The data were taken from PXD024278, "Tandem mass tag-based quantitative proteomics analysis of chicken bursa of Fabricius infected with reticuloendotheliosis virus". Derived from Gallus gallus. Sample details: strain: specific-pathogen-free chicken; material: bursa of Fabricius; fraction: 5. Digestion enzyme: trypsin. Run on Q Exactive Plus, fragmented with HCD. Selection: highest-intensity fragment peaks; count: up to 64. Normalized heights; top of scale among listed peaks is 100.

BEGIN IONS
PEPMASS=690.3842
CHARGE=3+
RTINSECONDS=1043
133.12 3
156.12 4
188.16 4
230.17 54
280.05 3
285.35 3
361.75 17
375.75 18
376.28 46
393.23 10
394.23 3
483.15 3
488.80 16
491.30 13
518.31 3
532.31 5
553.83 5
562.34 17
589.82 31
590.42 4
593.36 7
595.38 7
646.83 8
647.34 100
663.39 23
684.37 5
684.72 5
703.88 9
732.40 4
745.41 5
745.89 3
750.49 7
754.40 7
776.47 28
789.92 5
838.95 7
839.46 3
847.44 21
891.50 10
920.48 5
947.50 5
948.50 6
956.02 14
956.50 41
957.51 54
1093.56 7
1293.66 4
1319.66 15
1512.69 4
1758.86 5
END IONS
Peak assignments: 230.17 (intact tag), 375.75 (b(2)++), 376.28 (y(1)), 393.23 (b(1)), 488.80 (b(4)++), 491.30 (y(2)), 532.31 (b(5)++), 562.34 (y(3)), 589.82 (b(6)++), 647.34 (b(7)++), 663.39 (y(4)), 684.37 (p-H2O+++), 684.72 (p-NH3+++), 703.88 (b(8)++), 745.41 (b(9)-H2O++), 745.89 (b(9)-NH3++), 750.49 (b(2)), 754.40 (b(9)++), 776.47 (y(5)), 789.92 (b(10)++), 838.95 (y(11)++), 847.44 (b(11)++), 891.50 (y(6)), 1093.56 (y(8)), 1293.66 (b(7)), 1319.66 (y(10))
Putative peptide: [+229.1629]-YK[+229.1629]PESDDLTADK[+229.1629]
How sure: 99%
PTMs: a TMT 6/10/11-plex tag on the N-terminus, a TMT 6/10/11-plex tag on K2 and a TMT 6/10/11-plex tag on K12
Theoretical neutral mass: 2068.1297 Da
Bond coverage: 10 of 11
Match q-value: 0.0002
Organism: Gallus gallus
Neutral mass: 2068.131 Da
Order not fixed by the main ion series: P3-E4